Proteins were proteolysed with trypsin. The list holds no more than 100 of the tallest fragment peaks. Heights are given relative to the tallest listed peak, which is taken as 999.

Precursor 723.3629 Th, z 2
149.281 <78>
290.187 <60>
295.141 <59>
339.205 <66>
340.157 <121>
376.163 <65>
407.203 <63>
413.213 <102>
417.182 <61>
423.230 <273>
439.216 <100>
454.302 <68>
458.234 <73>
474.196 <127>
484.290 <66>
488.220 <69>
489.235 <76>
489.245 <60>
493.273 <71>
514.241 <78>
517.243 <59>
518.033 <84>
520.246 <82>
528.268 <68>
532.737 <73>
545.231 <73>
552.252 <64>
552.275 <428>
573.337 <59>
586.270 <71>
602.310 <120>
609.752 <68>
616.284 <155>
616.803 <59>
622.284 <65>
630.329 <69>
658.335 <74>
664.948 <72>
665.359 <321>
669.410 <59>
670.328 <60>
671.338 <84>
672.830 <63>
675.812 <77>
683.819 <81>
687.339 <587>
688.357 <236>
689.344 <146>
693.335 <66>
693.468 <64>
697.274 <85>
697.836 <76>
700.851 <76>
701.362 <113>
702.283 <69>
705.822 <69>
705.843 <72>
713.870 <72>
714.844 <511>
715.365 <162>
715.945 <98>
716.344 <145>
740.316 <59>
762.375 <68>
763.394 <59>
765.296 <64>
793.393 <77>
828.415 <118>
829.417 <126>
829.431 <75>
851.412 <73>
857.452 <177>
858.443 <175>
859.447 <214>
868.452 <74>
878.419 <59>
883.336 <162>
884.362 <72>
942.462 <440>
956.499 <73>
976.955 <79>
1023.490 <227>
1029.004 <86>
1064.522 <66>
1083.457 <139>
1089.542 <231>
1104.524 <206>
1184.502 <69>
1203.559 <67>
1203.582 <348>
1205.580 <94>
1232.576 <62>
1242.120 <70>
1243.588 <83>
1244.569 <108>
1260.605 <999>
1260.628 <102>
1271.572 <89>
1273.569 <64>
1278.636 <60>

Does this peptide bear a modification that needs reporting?
Yes, the following: carbamidomethylation on the N-terminus.

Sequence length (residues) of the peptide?
Residues: 11.

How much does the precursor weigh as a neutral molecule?
First m/z − 1.00728, then × 2: 1444.711 Da.

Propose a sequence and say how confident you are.
[Carbamidomethyl]-KGNFNYIEFTR
ID confidence: strong

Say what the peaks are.
423.230: y3, 552.275: y4, 665.359: y5, 828.415: y6, 942.462: y7, 1089.542: y8, 1203.582: y9, 1260.605: y10, 1023.490: b8, 1243.588: y10-NH3, 622.284: y10-NH3++, 340.157: b3-NH3, 439.216: b7-NH3++, 714.844: prec-NH3++, 376.163: internal NFN, 829.417: y6 13C

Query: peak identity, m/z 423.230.
m/z 423.230 is y3: the last 3 residues (FTR), charge 1+.

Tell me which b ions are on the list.
b8.

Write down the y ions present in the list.
y3, y4, y5, y6, y7, y8, y9 and y10.